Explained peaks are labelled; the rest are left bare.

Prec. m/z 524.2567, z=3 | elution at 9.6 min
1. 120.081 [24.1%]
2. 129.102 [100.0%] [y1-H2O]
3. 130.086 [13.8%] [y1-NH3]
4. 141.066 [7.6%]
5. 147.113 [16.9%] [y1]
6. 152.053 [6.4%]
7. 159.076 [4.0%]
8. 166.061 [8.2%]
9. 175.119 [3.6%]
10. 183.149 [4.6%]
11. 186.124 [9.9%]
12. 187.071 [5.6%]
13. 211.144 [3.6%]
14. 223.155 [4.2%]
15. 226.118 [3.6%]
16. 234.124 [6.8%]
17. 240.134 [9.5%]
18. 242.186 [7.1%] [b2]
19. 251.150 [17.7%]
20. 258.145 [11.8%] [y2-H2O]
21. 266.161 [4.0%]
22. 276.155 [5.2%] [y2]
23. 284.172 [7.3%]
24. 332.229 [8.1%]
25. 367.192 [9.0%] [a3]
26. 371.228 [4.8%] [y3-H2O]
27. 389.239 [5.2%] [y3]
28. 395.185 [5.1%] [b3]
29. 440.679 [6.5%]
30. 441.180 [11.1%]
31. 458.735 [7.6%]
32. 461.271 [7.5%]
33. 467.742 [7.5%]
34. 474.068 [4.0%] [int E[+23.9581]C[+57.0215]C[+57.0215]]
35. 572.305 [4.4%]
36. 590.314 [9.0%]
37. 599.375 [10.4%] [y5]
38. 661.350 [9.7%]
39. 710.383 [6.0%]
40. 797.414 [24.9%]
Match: LKEC[+57.0215]C[+57.0215]EKPLLEK + an aluminium ion in place of three protons (+23.958 Da) (site open)
ID confidence: 90%
Also possible: n/a
Protein match: Albumin (ALB, P02768); Measured neutral mass: 1569.748 Da

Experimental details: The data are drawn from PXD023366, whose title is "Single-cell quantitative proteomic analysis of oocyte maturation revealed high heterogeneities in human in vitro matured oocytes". This sample is of Homo sapiens origin. Conditions of this sample: material: oocyte (single cell); time: metaphase II; treatment: in vitro maturation. The protease here was trypsin. For these measurements the instrument was Q Exactive HF and fragmentation was done by HCD.